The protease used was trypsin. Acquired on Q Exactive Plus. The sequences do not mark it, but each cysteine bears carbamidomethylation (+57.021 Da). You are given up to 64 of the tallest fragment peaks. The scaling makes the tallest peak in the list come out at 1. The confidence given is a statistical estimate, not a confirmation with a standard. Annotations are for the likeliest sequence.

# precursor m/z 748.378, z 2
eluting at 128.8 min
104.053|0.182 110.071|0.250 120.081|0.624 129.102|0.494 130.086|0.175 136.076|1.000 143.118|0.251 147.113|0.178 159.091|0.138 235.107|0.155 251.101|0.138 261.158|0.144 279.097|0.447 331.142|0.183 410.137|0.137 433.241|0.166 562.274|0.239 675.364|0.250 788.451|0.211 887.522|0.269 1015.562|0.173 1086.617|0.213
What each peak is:
y1 +K	147.113
y2 +N	261.158
y4 +TA	433.241
y5 +E	562.274
y6 +L	675.364
y7 +L	788.451
y8 +V	887.522
y9 +Q	1015.562
y10 +A	1086.617
b2 +YD	279.097
b3 +M	410.137
y1-H2O	129.102
y1-NH3	130.086
a2	251.101
int. MAQ	331.142
immonium M	104.053
immonium Y	136.076
Call: YDMAQVLLETANK 0.99
Modifications: none; Share of listed intensity explained: 76%; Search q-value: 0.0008; Measured neutral mass: 1494.741 Da